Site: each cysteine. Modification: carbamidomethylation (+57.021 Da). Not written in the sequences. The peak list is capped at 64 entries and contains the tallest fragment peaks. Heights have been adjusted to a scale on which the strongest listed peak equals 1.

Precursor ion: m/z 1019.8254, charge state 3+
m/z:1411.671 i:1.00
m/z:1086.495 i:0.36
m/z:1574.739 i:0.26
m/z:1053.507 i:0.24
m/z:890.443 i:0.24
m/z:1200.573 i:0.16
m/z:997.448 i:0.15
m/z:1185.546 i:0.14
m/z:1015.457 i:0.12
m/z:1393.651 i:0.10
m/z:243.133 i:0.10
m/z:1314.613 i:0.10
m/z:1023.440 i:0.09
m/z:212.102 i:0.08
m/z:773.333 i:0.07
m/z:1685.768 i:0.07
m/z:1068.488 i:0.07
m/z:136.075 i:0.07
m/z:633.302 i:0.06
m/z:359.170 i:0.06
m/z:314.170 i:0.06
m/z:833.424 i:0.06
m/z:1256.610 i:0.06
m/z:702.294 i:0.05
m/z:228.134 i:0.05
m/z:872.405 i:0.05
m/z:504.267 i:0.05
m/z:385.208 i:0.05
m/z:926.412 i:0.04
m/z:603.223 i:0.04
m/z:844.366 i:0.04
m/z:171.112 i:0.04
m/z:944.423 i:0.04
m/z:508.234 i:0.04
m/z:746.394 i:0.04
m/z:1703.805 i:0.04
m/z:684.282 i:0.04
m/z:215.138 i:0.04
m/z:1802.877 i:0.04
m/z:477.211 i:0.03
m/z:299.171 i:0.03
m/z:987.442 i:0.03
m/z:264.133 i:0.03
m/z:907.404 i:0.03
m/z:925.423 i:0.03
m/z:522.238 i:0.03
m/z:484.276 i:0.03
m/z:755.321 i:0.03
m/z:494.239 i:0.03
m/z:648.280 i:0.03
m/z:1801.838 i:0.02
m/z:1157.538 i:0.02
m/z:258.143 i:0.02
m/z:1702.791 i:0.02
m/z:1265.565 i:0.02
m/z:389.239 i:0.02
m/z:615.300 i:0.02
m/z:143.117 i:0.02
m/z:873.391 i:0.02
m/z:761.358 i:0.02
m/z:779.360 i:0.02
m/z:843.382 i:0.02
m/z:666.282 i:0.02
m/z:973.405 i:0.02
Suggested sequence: LEAAVDDETAAVAVQYPNFYGSIEDLEK [very strong]
PTMs: none
Chemical formula: C136H205N31O49
Calculated mass: 3056.4502 Da
Intensity explained: 83%
Backbone bonds with an ion: 22 of 27
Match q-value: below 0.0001
Species: Staphylococcus aureus
Order taken from the database: L1-E2, D6-E8, L26-K28
Explained peaks: 389.24 y3, 504.27 y4, 633.30 y5, 746.39 y6, 833.42 y7, 890.44 y8, 1053.51 y9, 1200.57 y10, 1314.61 y11, 1411.67 y12, 1574.74 y13, 1702.79 y14, 1801.84 y15, 243.13 b2, 314.17 b3, 385.21 b4, 484.28 b5, 843.38 b8, 944.42 b9, 1015.46 b10, 1086.50 b11, 1185.55 b12, 1256.61 b13, 258.14 y2-H2O, 615.30 y5-H2O, 1393.65 y12-H2O, 779.36 y13-NH3++, 1685.77 y14-NH3, 926.41 b9-H2O, 997.45 b10-H2O, 1068.49 b11-H2O, 215.14 a2, 143.12 internal AV-CO, 171.11 internal AV, 212.10 internal PN, 228.13 internal VQ, 299.17 internal AVQ, 359.17 internal PNF, 666.28 internal PNFYGS, 136.08 Imm-Y, 1703.81 y14 isotope

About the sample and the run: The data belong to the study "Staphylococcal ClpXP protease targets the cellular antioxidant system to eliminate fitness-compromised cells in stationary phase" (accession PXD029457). Species: Staphylococcus aureus. enzyme=trypsin. Run on Orbitrap Fusion Lumos.